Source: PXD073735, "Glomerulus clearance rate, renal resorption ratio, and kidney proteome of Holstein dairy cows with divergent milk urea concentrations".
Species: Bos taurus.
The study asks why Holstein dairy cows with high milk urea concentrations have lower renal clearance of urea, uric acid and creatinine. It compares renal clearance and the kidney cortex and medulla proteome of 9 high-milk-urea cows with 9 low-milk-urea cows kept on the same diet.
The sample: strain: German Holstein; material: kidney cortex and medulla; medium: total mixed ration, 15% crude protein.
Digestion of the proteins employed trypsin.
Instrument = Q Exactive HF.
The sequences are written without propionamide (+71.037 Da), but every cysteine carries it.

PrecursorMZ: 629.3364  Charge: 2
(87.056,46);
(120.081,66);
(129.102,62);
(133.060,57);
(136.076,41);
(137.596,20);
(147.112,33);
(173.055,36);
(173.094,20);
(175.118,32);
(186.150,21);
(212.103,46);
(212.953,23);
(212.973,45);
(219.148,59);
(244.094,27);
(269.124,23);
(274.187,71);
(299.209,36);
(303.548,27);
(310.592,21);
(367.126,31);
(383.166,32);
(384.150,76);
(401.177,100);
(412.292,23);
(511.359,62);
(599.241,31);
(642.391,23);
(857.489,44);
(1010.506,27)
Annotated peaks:
- 87.06: N immonium
- 133.06: y1
- 173.06: y2-NH3
- 269.12: PNG internal
- 299.21: b3
- 383.17: y4-H2O
- 384.15: y4-NH3
- 401.18: y4
- 412.29: b4
- 511.36: b5
- 599.24: y6-NH3
- 857.49: b8
Sequence: KGILVMNTPNGN (0.99)
Bonds covered: 5 of 11 | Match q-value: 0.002 | Organism: Bos taurus | Measured neutral mass: 1256.658 Da | Peptide ends: one end was not made by the enzyme | Residues the ladder does not order: K1-I3, M6-T8, P9-G11